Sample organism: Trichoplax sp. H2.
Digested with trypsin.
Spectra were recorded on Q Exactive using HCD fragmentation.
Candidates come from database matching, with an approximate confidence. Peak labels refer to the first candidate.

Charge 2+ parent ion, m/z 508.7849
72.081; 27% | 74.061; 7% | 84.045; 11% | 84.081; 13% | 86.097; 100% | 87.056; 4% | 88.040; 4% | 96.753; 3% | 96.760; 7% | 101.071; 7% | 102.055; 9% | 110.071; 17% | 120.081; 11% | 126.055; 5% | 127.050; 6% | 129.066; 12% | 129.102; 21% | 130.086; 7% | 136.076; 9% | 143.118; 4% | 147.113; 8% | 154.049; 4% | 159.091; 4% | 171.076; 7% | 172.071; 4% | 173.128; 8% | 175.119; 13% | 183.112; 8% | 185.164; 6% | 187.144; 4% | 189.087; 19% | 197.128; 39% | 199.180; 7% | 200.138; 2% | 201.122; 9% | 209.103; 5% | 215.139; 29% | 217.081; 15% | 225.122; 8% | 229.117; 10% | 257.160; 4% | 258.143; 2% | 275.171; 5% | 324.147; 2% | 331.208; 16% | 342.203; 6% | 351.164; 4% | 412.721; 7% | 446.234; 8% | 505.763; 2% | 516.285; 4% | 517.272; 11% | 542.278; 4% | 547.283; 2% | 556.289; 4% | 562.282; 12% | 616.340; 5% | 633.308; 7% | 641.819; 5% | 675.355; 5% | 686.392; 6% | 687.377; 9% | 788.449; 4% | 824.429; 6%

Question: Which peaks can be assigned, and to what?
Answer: 74.06 -> imm(T), 84.05 -> imm(E-H2O), 84.08 -> imm(K-NH3), 86.10 -> imm(L/I), 88.04 -> imm(D), 101.07 -> imm(Q), 102.06 -> imm(E), 129.10 -> y1-H2O+, 130.09 -> y1-NH3+, 147.11 -> y1+, 201.12 -> a2+, 229.12 -> b2+, 257.16 -> y2-H2O+, 258.14 -> y2-NH3+, 275.17 -> y2+, 342.20 -> b3+, 562.28 -> y5+, 675.36 -> y6+, 788.45 -> y7+

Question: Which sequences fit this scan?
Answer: IDLITGEQK
Estimated confidence: secure, 99%

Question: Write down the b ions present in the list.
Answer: b2 and b3.

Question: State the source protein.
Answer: Glutathione transferase (TRIADDRAFT_64171, B3S556, Trichoplax adhaerens), residues 34 to 42.